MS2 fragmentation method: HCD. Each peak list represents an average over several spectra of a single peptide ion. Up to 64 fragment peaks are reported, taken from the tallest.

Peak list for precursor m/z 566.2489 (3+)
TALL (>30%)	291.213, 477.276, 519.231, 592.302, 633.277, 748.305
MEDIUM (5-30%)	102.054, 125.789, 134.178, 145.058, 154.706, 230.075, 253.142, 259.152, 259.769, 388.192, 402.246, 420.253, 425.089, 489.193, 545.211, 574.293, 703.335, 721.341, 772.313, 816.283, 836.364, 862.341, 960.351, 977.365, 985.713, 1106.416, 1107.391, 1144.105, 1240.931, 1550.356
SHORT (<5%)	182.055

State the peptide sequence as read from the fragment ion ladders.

The uncharged mass of the precursor at m/z 566.2489 (3+) is 1695.725 Da.

y series from the C-terminal end, starting value H2O + H+ (19.018):
y1 291.213: +272.195 = K(+144.10)
y2 420.253: +129.040 = E
y3 477.276: +57.023 = G
Step from the final y ion to the whole peptide (MH+): 1219.46 = a gap that this step does not resolve

b series | from N-terminus | start H+ (1.007):
b1 259.152: +258.145 = N with the terminal +144.10
b2 388.192: +129.040 = E
b3 519.231: +131.039 = M
b4 633.277: +114.046 = N
b5 748.305: +115.028 = D
b6 862.341: +114.036 = N
b7 977.365: +115.024 = D
b8 1106.416: +129.051 = E

The complement of y 477.276 lies 114.05 from b 1106.416: N

The match is the peptide [iTRAQ4plex]-NEMNDNDENGEK[iTRAQ4plex]. Its calculated mass is 1695.725 Da.

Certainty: very high, 99%
Peak labels: 102.054 imm(E) | 230.075 int. ND | 259.152 b1 | 291.213 y1 | 388.192 b2 | 402.246 y2-H2O | 420.253 y2 | 477.276 y3 | 519.231 b3 | 574.293 y4-NH3 | 633.277 b4 | 703.335 y5-NH3 | 748.305 b5 | 862.341 b6 | 960.351 b7-NH3 | 977.365 b7 | 1106.416 b8